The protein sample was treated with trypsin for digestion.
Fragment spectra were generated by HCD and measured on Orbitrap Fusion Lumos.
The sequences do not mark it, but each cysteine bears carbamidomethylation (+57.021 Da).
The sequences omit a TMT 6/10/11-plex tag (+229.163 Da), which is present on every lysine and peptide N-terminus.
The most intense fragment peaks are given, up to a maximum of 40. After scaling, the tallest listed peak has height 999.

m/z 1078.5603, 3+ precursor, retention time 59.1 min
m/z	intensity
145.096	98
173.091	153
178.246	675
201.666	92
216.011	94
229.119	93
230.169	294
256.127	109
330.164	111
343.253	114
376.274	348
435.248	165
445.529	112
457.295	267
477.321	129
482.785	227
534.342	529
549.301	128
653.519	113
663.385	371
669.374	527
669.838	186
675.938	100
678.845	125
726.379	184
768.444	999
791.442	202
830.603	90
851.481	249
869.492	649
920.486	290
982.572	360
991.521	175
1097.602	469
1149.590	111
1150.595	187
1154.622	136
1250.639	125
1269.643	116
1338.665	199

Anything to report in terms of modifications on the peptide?
Yes, modified as follows: deamidation on N4.

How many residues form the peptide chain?
Peptide length = 28 residues.

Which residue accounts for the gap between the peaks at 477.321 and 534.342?
Difference 57.021, in line with glycine (G) (residue mass 57.021).

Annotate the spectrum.
145.10 = AT-CO internal, 173.09 = AT internal, 229.12 = LD internal, 230.17 = cleaved tag, 330.16 = TLD internal, 343.25 = b1+, 376.27 = y1+, 457.30 = b2+, 477.32 = y2+, 534.34 = y3+, 663.39 = y4+, 669.37 = b4+, 768.44 = b5+, 791.44 = y5+, 851.48 = b6-H2O+, 869.49 = b6+, 920.49 = y6+, 982.57 = b7+, 991.52 = y7+, 1097.60 = b8+, 1149.59 = y9+, 1154.62 = b9+, 1250.64 = y10+, 1269.64 = b10+, 1338.67 = b11-H2O+

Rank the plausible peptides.
LNPN(+0.98)VTLDGDSLVATATATASAEQEGTK
Estimated confidence: 95%
Could also be: none in contention

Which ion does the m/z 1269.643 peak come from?
m/z 1269.643 corresponds to b10+, i.e. the first 10 residues (LNPNVTLDGD), charge 1+.

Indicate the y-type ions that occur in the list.
y1, y2, y3, y4, y5, y6, y7, y9 and y10.